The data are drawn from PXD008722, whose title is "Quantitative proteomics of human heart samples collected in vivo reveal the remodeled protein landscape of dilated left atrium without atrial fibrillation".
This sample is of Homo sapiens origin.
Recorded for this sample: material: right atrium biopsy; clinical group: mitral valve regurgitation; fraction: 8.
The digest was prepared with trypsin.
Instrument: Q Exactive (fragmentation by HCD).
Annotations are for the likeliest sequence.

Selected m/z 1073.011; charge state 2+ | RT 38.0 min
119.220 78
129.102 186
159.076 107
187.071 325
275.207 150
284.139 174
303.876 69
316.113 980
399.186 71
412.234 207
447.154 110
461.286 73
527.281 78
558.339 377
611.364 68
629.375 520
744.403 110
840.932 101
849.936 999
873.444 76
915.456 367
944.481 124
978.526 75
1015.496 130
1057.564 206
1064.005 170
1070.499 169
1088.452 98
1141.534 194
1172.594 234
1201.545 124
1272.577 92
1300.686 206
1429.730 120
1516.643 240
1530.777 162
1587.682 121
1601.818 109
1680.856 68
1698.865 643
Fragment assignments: y2 +KK at 275.21; y3 +W at 461.29; y4 +P at 558.34; y5 +A at 629.38; y6 +D at 744.40; y7 +E at 873.44; y8 +A at 944.48; y9 +L at 1057.56; y10 +D at 1172.59; y11 +K at 1300.69; y12 +E at 1429.73; y13 +T at 1530.78; y14 +A at 1601.82; y15 +P at 1698.87; y15++ at 849.94; y16++ +M at 915.46; y18++ +AE at 1015.50; b2 +DA at 187.07; b3 +E at 316.11; b4 +M at 447.15; b10 at 1088.45; b11 +L at 1201.55; b12 +A at 1272.58; b14 +ED at 1516.64; b15 +A at 1587.68; y1-H2O at 129.10; y15-H2O at 1680.86; y15-H2O++ at 840.93; a2 at 159.08; precursor-H2O++ at 1064.01; int. PW at 284.14; int. PATE at 399.19; int. PWK at 412.23; int. PATEK at 527.28
Peptide: DAEMPATEKDLAEDAPWKK, very high
Theoretical neutral mass: 2144.0096 Da; Intensity explained: 92%; Bond coverage: 17 of 18; From protein: Filamin-A (FLNA, P21333); Precursor neutral mass: 2144.007 Da